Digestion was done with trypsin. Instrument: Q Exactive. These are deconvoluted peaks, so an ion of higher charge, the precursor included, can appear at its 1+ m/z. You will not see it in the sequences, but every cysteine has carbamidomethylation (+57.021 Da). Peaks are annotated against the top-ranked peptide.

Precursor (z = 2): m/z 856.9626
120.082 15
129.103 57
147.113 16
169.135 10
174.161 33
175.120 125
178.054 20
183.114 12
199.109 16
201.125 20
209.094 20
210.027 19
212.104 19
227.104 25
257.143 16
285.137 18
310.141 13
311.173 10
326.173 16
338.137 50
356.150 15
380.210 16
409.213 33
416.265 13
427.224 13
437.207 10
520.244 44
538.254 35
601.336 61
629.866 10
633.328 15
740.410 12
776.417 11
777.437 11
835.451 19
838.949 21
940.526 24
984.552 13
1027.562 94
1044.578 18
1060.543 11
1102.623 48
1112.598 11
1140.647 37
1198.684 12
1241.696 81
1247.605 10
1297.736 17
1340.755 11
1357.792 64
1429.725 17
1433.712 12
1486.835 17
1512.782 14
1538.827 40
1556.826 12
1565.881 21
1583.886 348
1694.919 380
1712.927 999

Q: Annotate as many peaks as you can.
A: y(1) at 175.120, a(2) at 199.109, b(2)-H2O at 209.094, b(2) at 227.104, internal-PEV at 326.173, b(3)-H2O at 338.137, b(3) at 356.150, internal-PEVT at 427.224, b(4)-H2O at 437.207, b(5)-H2O at 538.254, y(5) at 601.336, y(11) 2+ at 629.866, y(6)-NH3 at 740.410, y(8)-NH3 at 940.526, y(9)-NH3 at 1027.562, y(9) at 1044.578, b(10) at 1112.598, y(10)-NH3 at 1140.647, y(11)-NH3 at 1241.696, y(12)-NH3 at 1340.755, y(12) at 1357.792, y(13) at 1486.835, b(14) at 1538.827, y(14)-H2O at 1565.881, y(14) at 1583.886, prec at 1712.927

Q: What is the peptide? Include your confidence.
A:
1. EPEVTISSIRPISER | 0.99